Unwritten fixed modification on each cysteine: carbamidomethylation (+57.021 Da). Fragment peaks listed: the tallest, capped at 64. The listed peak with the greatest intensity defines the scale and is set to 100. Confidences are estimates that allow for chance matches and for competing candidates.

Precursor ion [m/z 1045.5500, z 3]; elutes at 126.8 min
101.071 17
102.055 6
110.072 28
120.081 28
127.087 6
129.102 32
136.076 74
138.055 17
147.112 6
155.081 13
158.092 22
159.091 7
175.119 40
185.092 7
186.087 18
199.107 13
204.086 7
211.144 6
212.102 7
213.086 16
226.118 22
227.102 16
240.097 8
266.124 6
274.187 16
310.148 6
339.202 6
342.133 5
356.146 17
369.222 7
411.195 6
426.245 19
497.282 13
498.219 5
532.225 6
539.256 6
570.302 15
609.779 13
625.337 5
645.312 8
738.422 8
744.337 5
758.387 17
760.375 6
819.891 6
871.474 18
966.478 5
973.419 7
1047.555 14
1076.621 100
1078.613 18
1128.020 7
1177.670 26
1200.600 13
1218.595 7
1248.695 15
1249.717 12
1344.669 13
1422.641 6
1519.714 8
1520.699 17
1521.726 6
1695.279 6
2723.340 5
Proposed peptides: {"QRHELLLGAGSGPGAGQ[Deamidated]QQATPGALLQAGPPR": 0.30, "QRHELLLGAGSGPGAGQQ[Deamidated]QATPGALLQAGPPR": 0.25, "QRHELLLGAGSGPGAGQQQ[Deamidated]ATPGALLQAGPPR": 0.20, "QRHELLLGAGSGPGAGQQQATPGALLQAGPPR as its M+1 isotope": 0.10}
Taxon: Homo sapiens
Peak labels (top candidate):
101.071 a1
102.055 immonium E
110.072 immonium H
158.092 y1-NH3
175.119 y1
186.087 int GAG
212.102 int GPG
226.118 int PGA
339.202 int PGAL
369.222 y3
426.245 y4
497.282 y5
625.337 y6
738.422 y7
1076.621 y11
1177.670 y12
1248.695 y13

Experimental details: Source organism: Homo sapiens. Sample details: material: peripheral blood mononuclear cells; treatment: untreated control; extract: nuclear proteins; method: Q Exactive LC-MS/MS. Protease used: trypsin. Peptide fragmentation: HCD.